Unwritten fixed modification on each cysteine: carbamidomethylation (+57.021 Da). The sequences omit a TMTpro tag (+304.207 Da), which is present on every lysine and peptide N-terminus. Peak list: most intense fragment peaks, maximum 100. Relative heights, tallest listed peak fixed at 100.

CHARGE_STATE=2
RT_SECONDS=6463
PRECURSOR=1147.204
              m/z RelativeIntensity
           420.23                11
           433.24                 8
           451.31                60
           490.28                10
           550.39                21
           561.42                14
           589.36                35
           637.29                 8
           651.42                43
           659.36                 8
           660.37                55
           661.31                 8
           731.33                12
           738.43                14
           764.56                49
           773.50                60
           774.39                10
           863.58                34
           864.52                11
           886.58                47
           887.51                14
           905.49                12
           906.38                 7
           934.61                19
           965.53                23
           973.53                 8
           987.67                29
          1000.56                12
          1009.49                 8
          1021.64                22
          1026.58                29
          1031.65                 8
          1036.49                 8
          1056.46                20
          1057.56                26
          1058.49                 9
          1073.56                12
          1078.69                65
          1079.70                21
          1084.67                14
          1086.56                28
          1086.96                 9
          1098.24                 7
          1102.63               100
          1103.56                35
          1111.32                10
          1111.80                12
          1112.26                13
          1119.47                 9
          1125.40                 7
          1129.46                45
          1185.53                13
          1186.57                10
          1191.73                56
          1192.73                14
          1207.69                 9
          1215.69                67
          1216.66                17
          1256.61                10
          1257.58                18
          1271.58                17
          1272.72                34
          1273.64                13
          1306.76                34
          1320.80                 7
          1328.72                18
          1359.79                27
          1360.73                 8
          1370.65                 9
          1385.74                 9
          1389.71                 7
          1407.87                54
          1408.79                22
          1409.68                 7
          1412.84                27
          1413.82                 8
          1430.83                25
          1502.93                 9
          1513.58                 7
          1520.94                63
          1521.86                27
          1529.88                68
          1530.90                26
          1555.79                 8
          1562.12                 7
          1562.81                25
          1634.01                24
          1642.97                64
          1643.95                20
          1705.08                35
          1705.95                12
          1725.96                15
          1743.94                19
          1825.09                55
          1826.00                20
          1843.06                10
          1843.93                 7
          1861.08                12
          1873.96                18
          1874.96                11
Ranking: {"GAGVAILTDLGSAVLTVK": "99%"}
PTMs: only the fixed ones | Elemental formula: C91[13C]14H183N21[15N]4O30 | Calculated mass: 2292.3914 Da | Cleavages seen: 16 of 17 | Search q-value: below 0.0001 | Organism: Streptomyces formicae | Stretches of unproven order: G1-A2
Annotated peaks: 1102.63: b9, 1529.88: b14, 1215.69: b10, 1078.69: y8, 1642.97: b15, 1520.94: y12, 451.31: y1, 773.50: b6, 1191.73: y9, 1825.09: b17-H2O, 660.37: b5, 1407.87: y11, 764.56: y4, 886.58: b7, 651.42: y3, 589.36: b4, 1705.08: y14, 1103.56: b9 isotope, 863.58: y5, 1272.72: b11, 1306.76: y10, 987.67: b8, 1412.84: b13-H2O, 1521.86: y12 isotope, 1359.79: b12, 1530.90: b14 isotope, 1430.83: b13, 1634.01: y13, 1408.79: y11 isotope, 1021.64: y7, 1079.70: y8 isotope, 550.39: y2, 1826.00: b17-H2O isotope, 1643.95: b15 isotope, 1743.94: b16, 934.61: y6, 1216.66: b10 isotope, 1725.96: b16-H2O, 887.51: b7 isotope, 1192.73: y9 isotope, 1084.67: b9-H2O, 561.42: a4, 1273.64: b11 isotope, 1705.95: y14 isotope, 1861.08: y16, 864.52: y5 isotope, 1843.06: b17, 774.39: b6 isotope, 490.28: b3, 1502.93: y12-H2O, 433.24: b2, 661.31: b5 isotope, 1360.73: b12 isotope, 1389.71: y11-H2O, 1843.93: b17 isotope

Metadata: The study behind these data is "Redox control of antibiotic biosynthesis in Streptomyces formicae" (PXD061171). Sample: Streptomyces formicae. For digestion, trypsin was used. How were the spectra acquired? On Orbitrap Eclipse, using CID. Low-resolution MS/MS; allow 0.5 m/z on fragment masses.